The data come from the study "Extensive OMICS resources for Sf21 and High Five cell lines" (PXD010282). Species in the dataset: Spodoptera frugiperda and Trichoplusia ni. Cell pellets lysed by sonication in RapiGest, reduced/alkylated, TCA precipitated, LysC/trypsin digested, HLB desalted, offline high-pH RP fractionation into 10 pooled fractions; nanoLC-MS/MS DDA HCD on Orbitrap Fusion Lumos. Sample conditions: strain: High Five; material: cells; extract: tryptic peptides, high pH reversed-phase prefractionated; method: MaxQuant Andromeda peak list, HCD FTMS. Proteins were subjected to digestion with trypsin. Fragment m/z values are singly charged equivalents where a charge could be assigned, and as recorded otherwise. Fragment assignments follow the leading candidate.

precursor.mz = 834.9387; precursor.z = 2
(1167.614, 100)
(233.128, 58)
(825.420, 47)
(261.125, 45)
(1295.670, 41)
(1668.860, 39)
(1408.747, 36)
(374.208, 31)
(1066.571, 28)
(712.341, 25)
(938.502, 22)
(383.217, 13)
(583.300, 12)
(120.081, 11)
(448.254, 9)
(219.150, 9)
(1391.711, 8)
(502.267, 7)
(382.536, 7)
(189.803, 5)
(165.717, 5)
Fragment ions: 383.22 y3 +HAR | 583.30 y5 +AE | 712.34 y6 +E | 825.42 y7 +L | 938.50 y8 +L | 1066.57 y9 +Q | 1167.61 y10 +T | 1295.67 y11 +Q | 1408.75 y12 +L | 261.13 b2 +PY | 374.21 b3 +L | 502.27 b4 +Q | 1391.71 y12-17 | 233.13 a2
Candidate peptides:
#1 PYLQTQLLEAEHAR (confidence 0.99)
Molecular formula: C74H117N21O23 | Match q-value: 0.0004 | Observed mass: 1667.863 Da | Order not fixed by the main ion series: P1-Y2, A10-E11, H12-R14